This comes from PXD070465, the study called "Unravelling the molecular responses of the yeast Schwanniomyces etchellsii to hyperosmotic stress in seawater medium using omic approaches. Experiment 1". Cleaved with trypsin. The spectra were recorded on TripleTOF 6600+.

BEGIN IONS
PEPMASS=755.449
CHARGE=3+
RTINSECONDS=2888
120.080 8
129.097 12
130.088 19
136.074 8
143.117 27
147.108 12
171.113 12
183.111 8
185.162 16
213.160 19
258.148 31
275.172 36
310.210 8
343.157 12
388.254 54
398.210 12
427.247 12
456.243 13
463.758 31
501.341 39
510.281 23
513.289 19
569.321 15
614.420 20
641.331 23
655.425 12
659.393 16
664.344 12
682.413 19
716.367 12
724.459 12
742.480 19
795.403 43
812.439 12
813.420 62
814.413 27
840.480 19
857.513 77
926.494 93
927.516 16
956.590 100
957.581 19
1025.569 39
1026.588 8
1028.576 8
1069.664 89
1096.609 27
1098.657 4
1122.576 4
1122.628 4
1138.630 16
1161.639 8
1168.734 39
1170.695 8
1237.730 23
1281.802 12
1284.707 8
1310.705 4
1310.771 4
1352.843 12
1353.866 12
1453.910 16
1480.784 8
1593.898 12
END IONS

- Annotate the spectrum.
  275.172 y2 | 388.254 y3 | 501.341 y4 | 614.420 y5 | 742.480 y6 | 857.513 y7 | 956.590 y8 | 1069.664 y9 | 1168.734 y10 | 1281.802 y11 | 1352.843 y12 | 1453.910 y13 | 171.113 b2 | 1096.609 b11 | 130.088 y1-NH3 | 258.148 y2-NH3 | 840.480 y7-NH3 | 143.117 a2 | 213.160 internal IV | 456.243 internal LVDQ | 641.331 internal PIVEAM

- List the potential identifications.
  AVPIVEAMTALVLVDQLLIQK [99%]

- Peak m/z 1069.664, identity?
  The identity of the m/z 1069.664 peak is y9: the last 9 residues (LVDQLLIQK), charge 1+.